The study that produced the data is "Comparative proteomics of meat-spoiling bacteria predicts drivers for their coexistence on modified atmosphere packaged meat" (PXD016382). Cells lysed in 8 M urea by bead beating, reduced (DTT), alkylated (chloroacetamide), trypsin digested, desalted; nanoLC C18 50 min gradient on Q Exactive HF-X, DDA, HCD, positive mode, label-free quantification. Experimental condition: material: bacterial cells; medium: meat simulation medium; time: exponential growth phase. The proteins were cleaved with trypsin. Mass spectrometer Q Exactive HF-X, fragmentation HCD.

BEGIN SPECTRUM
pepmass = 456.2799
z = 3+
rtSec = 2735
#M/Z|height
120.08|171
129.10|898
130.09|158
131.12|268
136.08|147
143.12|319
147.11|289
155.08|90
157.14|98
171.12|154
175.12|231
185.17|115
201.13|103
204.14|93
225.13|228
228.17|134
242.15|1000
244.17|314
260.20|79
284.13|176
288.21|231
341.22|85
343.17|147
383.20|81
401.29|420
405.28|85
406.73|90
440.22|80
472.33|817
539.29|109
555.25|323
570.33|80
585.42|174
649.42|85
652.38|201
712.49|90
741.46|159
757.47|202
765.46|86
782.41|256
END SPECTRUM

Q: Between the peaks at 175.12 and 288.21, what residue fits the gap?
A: Delta = 113.09; match: leucine or isoleucine (L/I) (residue mass 113.08).

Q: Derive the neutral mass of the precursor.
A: The neutral mass is 1365.818 Da, from (m/z − 1.00728) × 3.

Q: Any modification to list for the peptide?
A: No, none.

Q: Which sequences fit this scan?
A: VKPGEVGDIAILR
How sure: 0.99

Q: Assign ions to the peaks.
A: 175.12 [y1 +R]; 288.21 [y2 +L]; 401.29 [y3 +I]; 472.33 [y4 +A]; 585.42 [y5 +I]; 757.47 [y7 +GD]; 570.33 [y11^2]; 228.17 [b2 +VK]; 782.41 [b8]; 383.20 [b8-NH3^2]; 284.13 [int(PGE)]; 343.17 [int(GEVG)]; 440.22 [int(PGEVG)]; 555.25 [int(PGEVGD)]

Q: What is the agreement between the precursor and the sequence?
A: Computed m/z 456.2733, giving +14.5 ppm error.